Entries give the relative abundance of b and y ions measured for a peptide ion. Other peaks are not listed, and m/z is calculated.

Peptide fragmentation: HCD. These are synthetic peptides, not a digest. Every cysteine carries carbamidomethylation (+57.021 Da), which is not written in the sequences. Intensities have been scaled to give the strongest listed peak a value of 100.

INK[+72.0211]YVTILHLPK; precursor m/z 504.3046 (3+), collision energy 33
147.113/24 "y1"
228.134/21 "b2"
244.166/100 "y2"
247.658/7 "y4^2+"
357.250/31 "y3"
411.266/9 "y7^2+"
428.250/60 "b3"
460.800/13 "y8^2+"
494.309/30 "y4"
542.332/7 "y9^2+"
591.314/11 "b4"
607.393/51 "y5"
642.390/8 "y10^2+"
690.382/8 "b5"
699.411/16 "y11^2+"
720.477/28 "y6"
791.430/6 "b6"
821.524/74 "y7"
920.593/44 "y8"
1083.656/32 "y9"
1154.657/7 "b9"

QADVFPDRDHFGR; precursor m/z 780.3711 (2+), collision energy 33
175.119/36 "y1"
200.103/7 "b2"
232.140/6 "y2"
315.130/14 "b3"
394.202/20 "y6^2+"
414.198/7 "b4"
500.241/10 "y8^2+"
516.268/84 "y4"
573.776/8 "y9^2+"
623.310/100 "y10^2+"
631.295/9 "y5"
680.823/13 "y11^2+"
716.342/6 "y12^2+"
1044.474/44 "b9"
1385.623/8 "b12"

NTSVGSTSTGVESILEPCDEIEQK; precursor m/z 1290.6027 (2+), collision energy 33
216.098/15 "b2"
1018.451/100 "y8"
1147.494/10 "y9"
1260.578/13 "y10"